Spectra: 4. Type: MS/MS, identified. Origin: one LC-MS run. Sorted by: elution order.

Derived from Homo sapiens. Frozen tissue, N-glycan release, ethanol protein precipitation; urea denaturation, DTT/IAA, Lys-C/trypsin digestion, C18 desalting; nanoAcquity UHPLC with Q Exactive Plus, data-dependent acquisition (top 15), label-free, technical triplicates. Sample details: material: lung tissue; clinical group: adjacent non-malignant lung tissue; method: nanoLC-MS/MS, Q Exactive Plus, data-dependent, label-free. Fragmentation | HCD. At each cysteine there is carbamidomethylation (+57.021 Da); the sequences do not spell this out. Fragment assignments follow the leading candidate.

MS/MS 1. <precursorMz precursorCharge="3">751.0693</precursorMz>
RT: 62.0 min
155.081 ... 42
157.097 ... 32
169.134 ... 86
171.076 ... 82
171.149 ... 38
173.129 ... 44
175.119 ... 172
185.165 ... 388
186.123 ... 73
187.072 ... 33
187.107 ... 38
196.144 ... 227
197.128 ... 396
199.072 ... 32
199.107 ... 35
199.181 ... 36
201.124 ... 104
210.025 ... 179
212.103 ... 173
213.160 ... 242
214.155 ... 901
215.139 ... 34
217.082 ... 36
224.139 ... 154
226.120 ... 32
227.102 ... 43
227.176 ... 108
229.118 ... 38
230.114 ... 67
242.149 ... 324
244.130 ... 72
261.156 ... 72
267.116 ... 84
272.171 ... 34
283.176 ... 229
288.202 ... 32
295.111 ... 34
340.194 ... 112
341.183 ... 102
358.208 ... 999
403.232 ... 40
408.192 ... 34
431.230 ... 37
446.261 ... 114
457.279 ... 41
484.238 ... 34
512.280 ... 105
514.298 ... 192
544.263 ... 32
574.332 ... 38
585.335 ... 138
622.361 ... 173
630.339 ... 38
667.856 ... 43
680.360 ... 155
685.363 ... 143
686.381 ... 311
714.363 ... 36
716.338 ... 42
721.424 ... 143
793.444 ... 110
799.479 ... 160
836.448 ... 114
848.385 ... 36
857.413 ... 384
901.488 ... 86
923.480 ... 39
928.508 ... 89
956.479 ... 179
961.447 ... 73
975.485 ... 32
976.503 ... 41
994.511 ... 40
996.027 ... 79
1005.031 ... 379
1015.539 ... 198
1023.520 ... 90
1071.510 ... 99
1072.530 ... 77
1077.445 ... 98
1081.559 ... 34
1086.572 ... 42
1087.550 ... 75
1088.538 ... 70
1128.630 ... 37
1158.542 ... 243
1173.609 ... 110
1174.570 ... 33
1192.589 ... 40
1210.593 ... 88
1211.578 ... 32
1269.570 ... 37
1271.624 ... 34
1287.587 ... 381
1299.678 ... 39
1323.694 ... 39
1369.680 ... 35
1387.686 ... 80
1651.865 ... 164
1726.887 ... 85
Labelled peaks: 261.156 -> y2; 358.208 -> y3; 457.279 -> y4; 514.298 -> y5; 585.335 -> y6; 686.381 -> y7; 928.508 -> y9; 1015.539 -> y10; 1086.572 -> y11; 1173.609 -> y12; 1726.887 -> y17; 1005.031 -> y20^2; 242.149 -> b2; 244.130 -> y2-NH3; 341.183 -> y3-NH3; 996.027 -> y20-H2O^2; 224.139 -> b2-H2O; 214.155 -> a2; 212.103 -> int. TAG-H2O; 230.114 -> int. TAG; 283.176 -> int. PGK
Proposed sequence: QIPGKPEIVDSASELTAGVPNK as its M+1 isotope
Certainty: good
Lower-ranked matches: none found
Matched intensity: 40% | Species: Homo sapiens | Order not fixed by the main ion series: Q1-I2, P3-K5, P6-D10, E14-L15, N21-K22

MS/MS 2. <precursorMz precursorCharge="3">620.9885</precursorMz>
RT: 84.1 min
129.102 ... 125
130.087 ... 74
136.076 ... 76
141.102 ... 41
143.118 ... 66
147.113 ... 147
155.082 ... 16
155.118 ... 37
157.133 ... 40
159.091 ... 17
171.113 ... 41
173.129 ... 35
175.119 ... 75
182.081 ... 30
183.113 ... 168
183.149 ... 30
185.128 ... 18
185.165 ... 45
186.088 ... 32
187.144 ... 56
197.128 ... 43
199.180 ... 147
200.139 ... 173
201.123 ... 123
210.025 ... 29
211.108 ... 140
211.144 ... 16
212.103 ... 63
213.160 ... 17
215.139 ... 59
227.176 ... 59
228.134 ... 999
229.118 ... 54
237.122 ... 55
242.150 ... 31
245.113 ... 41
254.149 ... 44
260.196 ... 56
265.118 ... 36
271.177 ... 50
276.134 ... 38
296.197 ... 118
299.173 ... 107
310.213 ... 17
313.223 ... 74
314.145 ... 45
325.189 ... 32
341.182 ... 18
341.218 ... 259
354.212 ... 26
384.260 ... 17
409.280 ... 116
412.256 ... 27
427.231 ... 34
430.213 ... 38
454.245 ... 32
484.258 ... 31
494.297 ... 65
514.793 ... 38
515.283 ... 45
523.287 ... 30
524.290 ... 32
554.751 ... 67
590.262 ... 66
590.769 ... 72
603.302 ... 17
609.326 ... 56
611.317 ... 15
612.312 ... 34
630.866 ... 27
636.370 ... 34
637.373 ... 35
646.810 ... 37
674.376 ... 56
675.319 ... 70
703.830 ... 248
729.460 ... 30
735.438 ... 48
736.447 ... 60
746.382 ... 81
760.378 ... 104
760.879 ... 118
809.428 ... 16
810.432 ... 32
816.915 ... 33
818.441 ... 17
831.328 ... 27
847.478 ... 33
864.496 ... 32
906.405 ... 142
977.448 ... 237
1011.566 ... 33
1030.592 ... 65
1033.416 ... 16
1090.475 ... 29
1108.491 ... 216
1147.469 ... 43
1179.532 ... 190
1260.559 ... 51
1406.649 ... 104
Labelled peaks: 147.113 -> y1; 260.196 -> y2; 494.297 -> y4; 609.326 -> y5; 746.382 -> y6; 906.405 -> y7; 977.448 -> y8; 1108.491 -> y9; 554.751 -> y9^2; 1179.532 -> y10; 590.262 -> y10^2; 646.810 -> y11^2; 675.319 -> y12^2; 1406.649 -> y13; 703.830 -> y13^2; 760.378 -> y14^2; 816.915 -> y15^2; 228.134 -> b2; 341.218 -> b3; 129.102 -> y1-H2O; 130.087 -> y1-NH3; 1090.475 -> y9-H2O; 211.108 -> b2-NH3; 735.438 -> b8-NH3; 200.139 -> a2; 313.223 -> a3; 143.118 -> int. IG-CO; 157.133 -> int. LA-CO; 171.113 -> int. IG; 185.128 -> int. LA; 199.180 -> int. LI-CO; 227.176 -> int. LI; 242.150 -> int. GLA; 299.173 -> int. GGLA; 590.769 -> y10^2 isotope; 736.447 -> b8-NH3 isotope; 760.879 -> y14^2 isotope
Proposed sequence: LNLIGGLAMACHDSFLK as its M+1 isotope
Certainty: good
Lower-ranked matches: none found
Matched intensity: 64% | Species: Homo sapiens | Order not fixed by the main ion series: L1-N2, S14-F15

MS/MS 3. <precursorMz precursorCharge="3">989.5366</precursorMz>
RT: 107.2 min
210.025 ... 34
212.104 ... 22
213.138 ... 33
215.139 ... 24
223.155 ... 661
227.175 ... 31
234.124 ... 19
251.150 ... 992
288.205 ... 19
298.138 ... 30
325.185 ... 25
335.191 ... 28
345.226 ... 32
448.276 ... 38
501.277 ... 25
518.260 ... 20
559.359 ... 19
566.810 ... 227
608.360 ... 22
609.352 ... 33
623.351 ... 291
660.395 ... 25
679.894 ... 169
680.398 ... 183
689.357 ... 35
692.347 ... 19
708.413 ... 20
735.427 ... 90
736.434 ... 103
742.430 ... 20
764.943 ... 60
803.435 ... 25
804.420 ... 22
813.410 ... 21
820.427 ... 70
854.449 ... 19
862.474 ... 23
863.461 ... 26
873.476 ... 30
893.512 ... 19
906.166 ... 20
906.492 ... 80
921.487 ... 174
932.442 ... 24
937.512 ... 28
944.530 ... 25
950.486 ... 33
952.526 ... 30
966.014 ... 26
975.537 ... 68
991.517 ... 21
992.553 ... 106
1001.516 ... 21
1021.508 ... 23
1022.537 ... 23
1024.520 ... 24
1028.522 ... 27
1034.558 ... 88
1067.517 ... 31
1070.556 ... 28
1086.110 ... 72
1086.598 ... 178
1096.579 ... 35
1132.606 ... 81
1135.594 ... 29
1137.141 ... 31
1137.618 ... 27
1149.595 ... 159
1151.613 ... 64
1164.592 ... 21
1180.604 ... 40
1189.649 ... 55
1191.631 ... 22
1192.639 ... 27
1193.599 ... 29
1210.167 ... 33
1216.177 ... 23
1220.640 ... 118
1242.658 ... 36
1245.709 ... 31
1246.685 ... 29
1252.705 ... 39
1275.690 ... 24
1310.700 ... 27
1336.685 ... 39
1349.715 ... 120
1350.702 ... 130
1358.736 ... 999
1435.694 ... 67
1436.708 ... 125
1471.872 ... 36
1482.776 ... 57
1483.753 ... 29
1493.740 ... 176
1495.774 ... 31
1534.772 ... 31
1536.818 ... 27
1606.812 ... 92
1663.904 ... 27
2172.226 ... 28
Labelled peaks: 335.191 -> y3; 448.276 -> y4; 735.427 -> y7; 992.553 -> y10; 1252.705 -> y12; 952.526 -> y18^2; 1086.110 -> y21^2; 1210.167 -> y23^2; 1358.736 -> y26^2; 251.150 -> b2; 975.537 -> y10-NH3; 1349.715 -> y26-H2O^2; 1151.613 -> b22-NH3^2; 223.155 -> a2; 215.139 -> int. LT; 298.138 -> int. PAE
Proposed sequence: HLPAEFTPAVHASLDKFLASVSTVLTSK
Certainty: good
Lower-ranked matches: none found
Matched intensity: 44% | Species: Homo sapiens | Order not fixed by the main ion series: H1-L2, P3-E5, F6-T7, P8-V10, H11-K16, F17-L18, A19-V21, S22-V24, T26-K28

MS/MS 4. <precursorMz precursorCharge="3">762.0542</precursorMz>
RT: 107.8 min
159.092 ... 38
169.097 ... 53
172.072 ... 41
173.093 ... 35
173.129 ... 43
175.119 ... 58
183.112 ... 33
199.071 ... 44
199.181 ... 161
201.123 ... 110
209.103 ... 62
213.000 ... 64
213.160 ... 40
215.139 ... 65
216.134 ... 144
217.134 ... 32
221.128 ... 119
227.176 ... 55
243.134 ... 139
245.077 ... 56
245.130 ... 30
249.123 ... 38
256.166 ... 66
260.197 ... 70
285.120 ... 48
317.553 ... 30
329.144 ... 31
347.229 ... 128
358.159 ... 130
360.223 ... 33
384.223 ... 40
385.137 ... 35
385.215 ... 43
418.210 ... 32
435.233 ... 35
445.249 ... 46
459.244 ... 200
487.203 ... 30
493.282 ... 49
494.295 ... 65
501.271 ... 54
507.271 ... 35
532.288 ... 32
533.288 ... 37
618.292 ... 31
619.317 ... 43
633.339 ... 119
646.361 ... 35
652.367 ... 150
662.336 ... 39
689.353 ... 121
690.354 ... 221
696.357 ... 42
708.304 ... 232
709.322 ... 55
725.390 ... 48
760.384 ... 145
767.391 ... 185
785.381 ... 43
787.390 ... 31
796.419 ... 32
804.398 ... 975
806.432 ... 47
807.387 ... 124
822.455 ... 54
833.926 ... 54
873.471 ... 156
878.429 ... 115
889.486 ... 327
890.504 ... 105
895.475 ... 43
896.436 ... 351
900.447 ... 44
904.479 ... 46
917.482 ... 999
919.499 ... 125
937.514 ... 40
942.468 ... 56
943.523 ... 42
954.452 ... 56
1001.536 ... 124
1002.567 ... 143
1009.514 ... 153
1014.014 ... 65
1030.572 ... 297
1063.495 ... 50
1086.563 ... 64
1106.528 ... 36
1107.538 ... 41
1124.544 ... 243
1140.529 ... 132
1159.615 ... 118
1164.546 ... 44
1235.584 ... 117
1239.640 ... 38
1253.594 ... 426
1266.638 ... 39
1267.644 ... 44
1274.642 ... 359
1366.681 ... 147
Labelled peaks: 260.197 -> y2; 347.229 -> y3; 494.295 -> y4; 652.367 -> y6; 767.391 -> y7; 896.436 -> y8; 1009.514 -> y9; 1124.544 -> y10; 1253.594 -> y11; 1366.681 -> y12; 385.215 -> b3; 532.288 -> b4; 633.339 -> b5; 690.354 -> b6; 804.398 -> b7; 917.482 -> b8; 459.244 -> b8^2; 1030.572 -> b9; 1159.615 -> b10; 1274.642 -> b11; 878.429 -> y8-H2O; 1106.528 -> y10-H2O; 1107.538 -> y10-NH3; 1235.584 -> y11-H2O; 618.292 -> y11-H2O^2; 900.447 -> b8-NH3; 507.271 -> b9-NH3^2; 807.387 -> b14-H2O^2; 889.486 -> a8; 1002.567 -> a9; 172.072 -> int. GN; 199.181 -> int. LI-CO; 215.139 -> int. IE-CO; 216.134 -> int. SK; 221.128 -> int. FT-CO; 227.176 -> int. LI; 243.134 -> int. IE; 245.077 -> int. ED; 249.123 -> int. FT; 358.159 -> int. IED; 487.203 -> int. EDIE; 533.288 -> b4 isotope
Proposed sequence: RLDFTGNLIEDIEDGTFSKL as its M+1 isotope
Certainty: good
Lower-ranked matches: none found
Matched intensity: 68% | Species: Homo sapiens | Order not fixed by the main ion series: R1-D3, G15-T16, K19-L20